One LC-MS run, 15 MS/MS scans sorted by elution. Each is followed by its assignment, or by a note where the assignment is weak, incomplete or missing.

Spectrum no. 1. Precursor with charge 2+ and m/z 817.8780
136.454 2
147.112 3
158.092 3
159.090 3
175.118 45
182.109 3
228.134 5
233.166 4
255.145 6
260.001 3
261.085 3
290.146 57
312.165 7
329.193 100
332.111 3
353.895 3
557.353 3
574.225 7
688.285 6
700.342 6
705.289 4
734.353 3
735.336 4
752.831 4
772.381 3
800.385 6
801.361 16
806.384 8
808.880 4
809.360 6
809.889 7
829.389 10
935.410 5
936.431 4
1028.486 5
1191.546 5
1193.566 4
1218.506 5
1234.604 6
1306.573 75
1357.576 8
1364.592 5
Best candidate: IFRD(-h2o)GEEAGAYDGPR
Estimated confidence: 70%
Alternative assignments: IFRDGE(-h2o)EAGAYDGPR, 15%
Annotation (first sequence): 158.092 (y1-NH3), 175.118 (y1), 233.166 (a2), 255.145 (y2-NH3), 312.165 (y3-NH3), 329.193 (y3), 700.342 (b6), 735.336 (y7), 752.831 (y14-NH3²⁺), 806.384 (y8), 808.880 (precursor-H2O²⁺), 809.360 (precursor-NH3²⁺), 829.389 (b7), 935.410 (y9), 1028.486 (b10), 1191.546 (b11), 1218.506 (y12), 1306.573 (b12), 1357.576 (y13-NH3)

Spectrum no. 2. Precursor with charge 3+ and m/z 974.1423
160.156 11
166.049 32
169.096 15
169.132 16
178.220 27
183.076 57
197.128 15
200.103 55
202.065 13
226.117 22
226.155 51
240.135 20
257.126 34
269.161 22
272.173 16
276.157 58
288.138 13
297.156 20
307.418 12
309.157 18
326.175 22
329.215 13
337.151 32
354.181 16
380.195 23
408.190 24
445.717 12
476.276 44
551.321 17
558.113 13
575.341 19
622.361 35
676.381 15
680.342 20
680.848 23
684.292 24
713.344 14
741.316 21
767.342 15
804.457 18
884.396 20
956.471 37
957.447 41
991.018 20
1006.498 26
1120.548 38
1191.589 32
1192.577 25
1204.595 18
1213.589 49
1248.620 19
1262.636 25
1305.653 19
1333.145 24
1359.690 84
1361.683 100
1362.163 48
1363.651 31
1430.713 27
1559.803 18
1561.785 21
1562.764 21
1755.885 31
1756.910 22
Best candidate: AQGPAAS(fo)AEEPKPVEAPAANSDQTVTVKE
Estimated confidence: 90%
Theoretical neutral mass: 2919.4098 Da
Order not shown by the fragments: A1-Q2, A6-E10, P11-K12, P13-V14, S21-D22, T26-V27, K28-E29
Annotation: 169.096 (PA internal), 169.132 (PV-CO internal), 183.076 (b2-NH3), 197.128 (PV internal), 200.103 (b2), 226.117 (GPA internal), 226.155 (PK internal), 240.135 (PAA internal), 257.126 (b3), 276.157 (y2), 297.156 (GPAA internal), 326.175 (PVE internal), 337.151 (b4-NH3), 354.181 (b4), 408.190 (b5-NH3), 476.276 (y4), 551.321 (PKPVE internal), 575.341 (y5), 622.361 (PKPVEA internal), 676.381 (y6), 680.342 (y13²⁺), 680.848 (y13²⁺ isotope), 804.457 (y7), 991.018 (y19²⁺), 1006.498 (y9), 1120.548 (y10), 1191.589 (y11), 1204.595 (y23-NH3²⁺), 1248.620 (y24²⁺), 1262.636 (y12), 1359.690 (y13), 1361.683 (b14), 1430.713 (y14), 1755.885 (y17)

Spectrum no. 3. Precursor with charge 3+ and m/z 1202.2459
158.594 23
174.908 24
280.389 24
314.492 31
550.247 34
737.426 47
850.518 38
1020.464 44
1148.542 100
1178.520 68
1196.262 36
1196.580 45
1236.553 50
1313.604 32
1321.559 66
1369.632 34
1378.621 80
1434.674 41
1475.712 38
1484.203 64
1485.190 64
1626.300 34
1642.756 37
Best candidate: KNNPAIVIIGNN(deam)GQIHYDHQNDGASQALASC(cam)QR
Estimated confidence: 75%
Alternative assignments: KNNPAIVIIGNNGQIHYDHQN(deam)DGASQALASC(cam)QR, 10%
Annotation (first sequence): 550.247 (y4), 737.426 (b7), 850.518 (b8), 1148.542 (y11), 1178.520 (y21²⁺), 1196.262 (precursor-H2O³⁺), 1196.580 (precursor-NH3³⁺), 1321.559 (y24²⁺), 1434.674 (y26²⁺), 1484.203 (y27²⁺), 1642.756 (y15)

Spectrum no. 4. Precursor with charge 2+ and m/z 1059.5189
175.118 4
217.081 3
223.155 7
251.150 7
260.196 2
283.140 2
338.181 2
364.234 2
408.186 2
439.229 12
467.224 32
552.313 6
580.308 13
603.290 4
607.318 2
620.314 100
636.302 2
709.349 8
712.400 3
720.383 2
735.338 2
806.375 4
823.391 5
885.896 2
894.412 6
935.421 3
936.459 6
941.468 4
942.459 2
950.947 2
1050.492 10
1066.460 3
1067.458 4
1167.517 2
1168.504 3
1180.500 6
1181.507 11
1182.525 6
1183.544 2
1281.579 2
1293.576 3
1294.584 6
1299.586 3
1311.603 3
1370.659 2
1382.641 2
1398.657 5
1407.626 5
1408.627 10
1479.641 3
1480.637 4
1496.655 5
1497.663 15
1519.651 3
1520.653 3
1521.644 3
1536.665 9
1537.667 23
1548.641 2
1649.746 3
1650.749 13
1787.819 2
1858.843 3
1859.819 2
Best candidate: IVDRIDNDGD(-h2o)GFVTTEELK
Estimated confidence: 35%
Annotation: 260.196 (y2), 712.400 (b6), 720.383 (y6), 941.468 (b8), 1281.579 (b12-H2O), 1299.586 (b12), 1370.659 (a13), 1398.657 (b13), 1521.644 (y14), 1858.843 (b17)

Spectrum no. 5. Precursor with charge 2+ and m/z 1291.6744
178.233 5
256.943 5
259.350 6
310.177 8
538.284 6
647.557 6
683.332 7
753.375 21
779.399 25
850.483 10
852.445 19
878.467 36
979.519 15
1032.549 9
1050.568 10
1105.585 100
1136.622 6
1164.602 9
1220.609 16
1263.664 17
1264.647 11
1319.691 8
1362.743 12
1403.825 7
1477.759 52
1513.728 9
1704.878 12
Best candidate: unidentified

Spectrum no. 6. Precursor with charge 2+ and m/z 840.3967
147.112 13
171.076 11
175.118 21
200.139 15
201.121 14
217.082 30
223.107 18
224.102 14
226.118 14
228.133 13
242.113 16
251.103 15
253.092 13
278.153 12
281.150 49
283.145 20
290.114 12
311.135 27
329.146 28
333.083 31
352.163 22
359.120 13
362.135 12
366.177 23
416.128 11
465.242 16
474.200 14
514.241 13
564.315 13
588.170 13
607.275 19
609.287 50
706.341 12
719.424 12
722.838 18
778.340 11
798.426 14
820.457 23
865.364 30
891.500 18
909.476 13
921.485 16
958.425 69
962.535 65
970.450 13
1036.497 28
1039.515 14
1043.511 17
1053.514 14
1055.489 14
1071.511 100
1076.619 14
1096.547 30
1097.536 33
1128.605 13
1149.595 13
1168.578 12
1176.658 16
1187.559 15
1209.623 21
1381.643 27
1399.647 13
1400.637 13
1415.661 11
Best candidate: TDGSFVVHDIPSGSYV
Estimated confidence: 90%
Theoretical neutral mass: 1678.7839 Da
Order not shown by the fragments: T1-D2, G3-V6, H8-D9, P11-S14, Y15-V16
Annotation: 217.082 (b2), 224.102 (PSG-H2O internal), 242.113 (PSG internal), 281.150 (y2), 329.146 (PSGS internal), 352.163 (VHD internal), 366.177 (HDI internal), 465.242 (VHDI internal), 607.275 (b6), 609.287 (y6), 706.341 (b7), 958.425 (b9), 1043.511 (a10), 1071.511 (b10), 1381.643 (b14-H2O), 1399.647 (b14)

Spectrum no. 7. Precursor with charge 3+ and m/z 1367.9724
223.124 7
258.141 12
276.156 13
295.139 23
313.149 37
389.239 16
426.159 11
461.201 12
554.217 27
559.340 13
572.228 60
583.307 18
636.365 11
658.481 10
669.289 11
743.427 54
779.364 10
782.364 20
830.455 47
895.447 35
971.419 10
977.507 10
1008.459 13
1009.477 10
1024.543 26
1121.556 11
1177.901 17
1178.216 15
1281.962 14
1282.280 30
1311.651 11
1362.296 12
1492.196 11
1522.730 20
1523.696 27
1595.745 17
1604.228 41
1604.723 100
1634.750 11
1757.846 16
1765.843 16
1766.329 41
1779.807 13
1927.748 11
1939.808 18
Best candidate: SGDPSQPLLPQHSSLETQLFC(cam)EQGD(-h2o)GGTEGHSPSGILEK
Estimated confidence: 25%
Annotation: 258.141 (y2-H2O), 276.156 (y2), 295.139 (PSQ-H2O internal), 313.149 (PSQ internal), 389.239 (y3), 426.159 (b5-H2O), 554.217 (b6-H2O), 559.340 (y5), 572.228 (b6), 636.365 (PSQPLL internal), 669.289 (b7), 743.427 (y7), 782.364 (b8), 830.455 (y8), 895.447 (b9), 1024.543 (y10), 1311.651 (y13), 1362.296 (precursor-NH3³⁺), 1604.228 (y30²⁺), 1604.723 (y30²⁺ isotope), 1757.846 (b17-NH3), 1765.843 (y33²⁺), 1766.329 (y33²⁺ isotope), 1779.807 (y18)

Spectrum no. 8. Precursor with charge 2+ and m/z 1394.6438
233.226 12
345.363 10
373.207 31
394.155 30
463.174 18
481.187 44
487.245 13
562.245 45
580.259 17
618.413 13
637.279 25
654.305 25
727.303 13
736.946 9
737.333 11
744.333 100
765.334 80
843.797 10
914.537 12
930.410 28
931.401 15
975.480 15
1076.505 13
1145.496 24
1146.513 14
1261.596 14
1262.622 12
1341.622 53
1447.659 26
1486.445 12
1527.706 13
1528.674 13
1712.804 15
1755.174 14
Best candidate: C(pyrocam)LHSVGQPLTGQGEPVSQWPC(cam)NPEK
Estimated confidence: 70%
Annotation: 373.207 (y3), 394.155 (b3), 463.174 (b4-H2O), 481.187 (b4), 487.245 (y4), 562.245 (b5-H2O), 580.259 (b5), 637.279 (b6), 727.303 (y6-NH3), 737.333 (a7), 744.333 (y6), 765.334 (b7), 930.410 (y7), 975.480 (b9), 1076.505 (b10), 1145.496 (y9), 1261.596 (b12), 1341.622 (y11), 1447.659 (b14), 1527.706 (y13), 1712.804 (b17-H2O)

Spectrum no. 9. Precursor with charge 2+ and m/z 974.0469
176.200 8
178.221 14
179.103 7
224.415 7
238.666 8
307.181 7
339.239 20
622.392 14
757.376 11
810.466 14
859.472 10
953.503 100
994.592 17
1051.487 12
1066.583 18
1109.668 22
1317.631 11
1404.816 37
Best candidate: VLDSGAPIKIPVGPET(fo)LGR
Estimated confidence: 35%
Annotation: 339.239 (PIK internal), 757.376 (y7), 810.466 (y16²⁺), 953.503 (y9), 994.592 (b10), 1066.583 (y10), 1404.816 (y13)

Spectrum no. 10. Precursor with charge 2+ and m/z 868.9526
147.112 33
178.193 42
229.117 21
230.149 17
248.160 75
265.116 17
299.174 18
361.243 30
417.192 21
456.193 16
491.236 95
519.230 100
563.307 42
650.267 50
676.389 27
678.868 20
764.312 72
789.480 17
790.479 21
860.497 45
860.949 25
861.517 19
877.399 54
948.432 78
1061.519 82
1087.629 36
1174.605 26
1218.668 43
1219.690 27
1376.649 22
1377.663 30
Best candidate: N(-nh3)GGLGHMNIALLSDLTK
Estimated confidence: 65%
Annotation: 147.112 (y1), 229.117 (DL internal), 230.149 (y2-H2O), 248.160 (y2), 361.243 (y3), 491.236 (a6), 519.230 (b6), 563.307 (y5), 650.267 (b7), 676.389 (y6), 764.312 (b8), 789.480 (y7), 860.497 (y8), 877.399 (b9), 948.432 (b10), 1061.519 (b11), 1087.629 (y10), 1174.605 (b12), 1218.668 (y11), 1376.649 (b14), 1377.663 (b14 isotope)

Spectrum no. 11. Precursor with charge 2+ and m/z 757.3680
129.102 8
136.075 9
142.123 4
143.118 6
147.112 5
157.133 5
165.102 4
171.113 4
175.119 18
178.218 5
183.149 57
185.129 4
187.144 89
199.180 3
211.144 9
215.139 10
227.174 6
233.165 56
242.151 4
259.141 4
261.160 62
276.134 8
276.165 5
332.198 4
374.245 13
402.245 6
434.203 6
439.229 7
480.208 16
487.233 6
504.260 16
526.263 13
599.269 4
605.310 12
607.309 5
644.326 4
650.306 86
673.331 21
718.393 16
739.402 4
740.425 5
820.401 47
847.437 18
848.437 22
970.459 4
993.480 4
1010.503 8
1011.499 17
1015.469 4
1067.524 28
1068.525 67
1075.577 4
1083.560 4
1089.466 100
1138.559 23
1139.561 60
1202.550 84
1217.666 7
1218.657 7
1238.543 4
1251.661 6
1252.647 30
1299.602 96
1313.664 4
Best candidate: TIPIDGD(-h2o)FFSYTR
Estimated confidence: 45%
Alternative assignments: TIPID(-h2o)GDFFSYTR, 40%
Annotation (first sequence): 136.075 (imm. Y), 175.119 (y1), 183.149 (IP-CO internal), 187.144 (a2), 211.144 (IP internal), 215.139 (b2), 259.141 (y2-NH3), 276.165 (y2), 439.229 (y3), 480.208 (PIDGD(-h2o) internal), 526.263 (y4), 650.306 (y11²⁺), 673.331 (y5), 820.401 (y6), 970.459 (b9-H2O), 1089.466 (y9), 1202.550 (y10), 1299.602 (y11)

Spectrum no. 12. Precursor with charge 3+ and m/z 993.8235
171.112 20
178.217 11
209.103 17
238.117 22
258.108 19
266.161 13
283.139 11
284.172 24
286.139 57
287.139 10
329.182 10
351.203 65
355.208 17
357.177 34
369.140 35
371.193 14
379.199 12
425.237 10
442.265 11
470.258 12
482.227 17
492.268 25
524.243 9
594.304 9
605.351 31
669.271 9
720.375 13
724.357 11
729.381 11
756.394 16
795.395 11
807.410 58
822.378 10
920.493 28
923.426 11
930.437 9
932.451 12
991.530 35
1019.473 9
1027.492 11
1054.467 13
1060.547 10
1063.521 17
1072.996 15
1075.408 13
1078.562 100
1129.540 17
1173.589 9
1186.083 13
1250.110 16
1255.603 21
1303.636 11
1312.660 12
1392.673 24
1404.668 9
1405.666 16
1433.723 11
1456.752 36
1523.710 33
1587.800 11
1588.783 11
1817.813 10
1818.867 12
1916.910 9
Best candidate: VADALTNAVAHVDDMPN(-nh3)ALSALSDLHAHK
Estimated confidence: 70%
Annotation: 171.112 (b2), 209.103 (AH internal), 258.108 (ADA internal), 266.161 (y2-H2O), 284.172 (y2), 286.139 (b3), 329.182 (a4), 355.208 (y3), 357.177 (b4), 371.193 (ADAL internal), 379.199 (PN(-nh3)AL internal), 442.265 (a5), 470.258 (b5), 492.268 (y4), 605.351 (y5), 720.375 (y6), 756.394 (b8), 807.410 (y7), 920.493 (y8), 991.530 (y9), 1027.492 (y19²⁺), 1060.547 (y10-H2O), 1078.562 (y10), 1255.603 (y24²⁺), 1303.636 (y25-NH3²⁺), 1392.673 (b14), 1456.752 (y14), 1523.710 (b15), 1587.800 (y15), 1916.910 (y18)

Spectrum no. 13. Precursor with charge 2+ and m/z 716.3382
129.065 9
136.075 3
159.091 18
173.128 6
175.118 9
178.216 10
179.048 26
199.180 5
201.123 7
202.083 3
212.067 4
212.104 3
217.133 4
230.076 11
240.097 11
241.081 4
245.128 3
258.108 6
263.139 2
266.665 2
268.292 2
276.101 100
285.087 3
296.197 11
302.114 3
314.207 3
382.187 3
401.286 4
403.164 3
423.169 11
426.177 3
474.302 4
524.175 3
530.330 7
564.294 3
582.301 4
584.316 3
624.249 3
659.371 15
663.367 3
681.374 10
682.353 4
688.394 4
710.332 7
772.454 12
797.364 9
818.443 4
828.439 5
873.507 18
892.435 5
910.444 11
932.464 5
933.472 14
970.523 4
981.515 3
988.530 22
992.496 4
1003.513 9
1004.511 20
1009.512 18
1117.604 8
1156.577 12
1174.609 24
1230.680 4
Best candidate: DNVPFHSLVFPC(cam)
Estimated confidence: 99%
Theoretical neutral mass: 1430.6653 Da
Order not shown by the fragments: D1-N2, V3-H6
Annotation: 179.048 (y1), 202.083 (a2), 212.067 (b2-H2O), 230.076 (b2), 276.101 (y2), 382.187 (PFH internal), 423.169 (y3), 582.301 (PFHSL internal), 681.374 (PFHSLV internal), 710.332 (b6), 797.364 (b7), 892.435 (b8-H2O), 910.444 (b8), 981.515 (a9), 992.496 (b9-NH3), 1009.512 (b9), 1156.577 (b10)

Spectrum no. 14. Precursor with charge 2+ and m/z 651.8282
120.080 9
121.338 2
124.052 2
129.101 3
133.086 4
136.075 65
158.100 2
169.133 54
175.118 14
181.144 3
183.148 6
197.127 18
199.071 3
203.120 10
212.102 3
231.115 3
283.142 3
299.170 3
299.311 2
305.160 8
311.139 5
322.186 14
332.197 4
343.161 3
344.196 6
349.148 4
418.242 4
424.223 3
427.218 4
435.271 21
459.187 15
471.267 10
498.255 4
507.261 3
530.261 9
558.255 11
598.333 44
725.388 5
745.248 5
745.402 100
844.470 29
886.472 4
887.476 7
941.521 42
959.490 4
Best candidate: (pyro)-ESYPVFYLFR
Estimated confidence: 75%
Annotation: 120.080 (imm. F), 136.075 (imm. Y), 169.133 (PV-CO internal), 175.118 (y1), 197.127 (PV internal), 199.071 (b2), 283.142 (FY-CO internal), 305.160 (y2-NH3), 311.139 (FY internal), 322.186 (y2), 344.196 (PVF internal), 418.242 (y3-NH3), 424.223 (FYL internal), 435.271 (y3), 459.187 (b4), 471.267 (y7²⁺), 507.261 (YPVF internal), 530.261 (a5), 558.255 (b5), 598.333 (y4), 745.402 (y5), 844.470 (y6), 941.521 (y7)

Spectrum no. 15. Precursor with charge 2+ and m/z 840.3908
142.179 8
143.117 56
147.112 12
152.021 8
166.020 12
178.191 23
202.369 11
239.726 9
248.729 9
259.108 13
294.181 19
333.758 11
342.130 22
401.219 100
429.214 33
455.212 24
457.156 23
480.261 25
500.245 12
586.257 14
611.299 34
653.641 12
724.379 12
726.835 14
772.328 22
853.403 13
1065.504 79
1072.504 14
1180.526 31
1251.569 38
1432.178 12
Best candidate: (pyro)-EFGIADPDEIMWFK
Estimated confidence: 70%
Annotation: 147.112 (y1), 259.108 (b2), 294.181 (y2), 342.130 (PDE internal), 401.219 (a4), 429.214 (b4), 455.212 (PDEI internal), 457.156 (DPDE internal), 480.261 (y3), 500.245 (b5), 611.299 (y4), 724.379 (y5), 772.328 (PDEIMW internal), 1065.504 (y8), 1180.526 (y9), 1251.569 (y10)

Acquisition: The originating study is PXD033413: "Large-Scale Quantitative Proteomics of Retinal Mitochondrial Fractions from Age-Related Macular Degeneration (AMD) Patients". Sample source (organism): Homo sapiens. Sample conditions: material: retinal pigment epithelium, organelle-enriched fraction; clinical group: no AMD (Minnesota Grading System stage 1). The digest was prepared with trypsin. The mass spectrometer used for acquisition was Orbitrap Fusion Lumos.